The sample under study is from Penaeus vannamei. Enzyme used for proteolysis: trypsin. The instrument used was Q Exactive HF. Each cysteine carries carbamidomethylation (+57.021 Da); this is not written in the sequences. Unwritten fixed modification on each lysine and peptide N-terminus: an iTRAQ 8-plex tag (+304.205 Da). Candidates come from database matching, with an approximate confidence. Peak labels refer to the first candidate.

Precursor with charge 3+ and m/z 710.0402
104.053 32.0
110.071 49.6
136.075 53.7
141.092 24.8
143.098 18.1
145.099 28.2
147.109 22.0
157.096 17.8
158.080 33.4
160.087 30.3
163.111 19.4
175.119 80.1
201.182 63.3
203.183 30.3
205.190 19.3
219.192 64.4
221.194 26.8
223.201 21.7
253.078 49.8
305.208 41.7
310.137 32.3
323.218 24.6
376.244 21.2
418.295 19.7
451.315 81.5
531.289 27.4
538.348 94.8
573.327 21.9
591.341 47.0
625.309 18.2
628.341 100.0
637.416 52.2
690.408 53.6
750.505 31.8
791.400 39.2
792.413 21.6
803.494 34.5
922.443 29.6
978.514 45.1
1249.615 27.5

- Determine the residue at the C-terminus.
  Arginine, R.

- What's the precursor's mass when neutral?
  Computed: 2127.099 Da. Method: (m/z − 1.00728) × 3.

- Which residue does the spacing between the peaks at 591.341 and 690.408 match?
  Gap: 99.067 | Match: valine (V) | Residue mass: 99.068

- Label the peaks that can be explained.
  y1 175.119, y5 531.289, y6 628.341, y7 791.400, y8 922.443, b3 591.341, b4 690.408, b5 803.494, b3-H2O 573.327, Imm-M 104.053, Imm-Y 136.075

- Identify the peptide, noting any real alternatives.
  - ANTVLSGGTTMYPGIADR (0.99)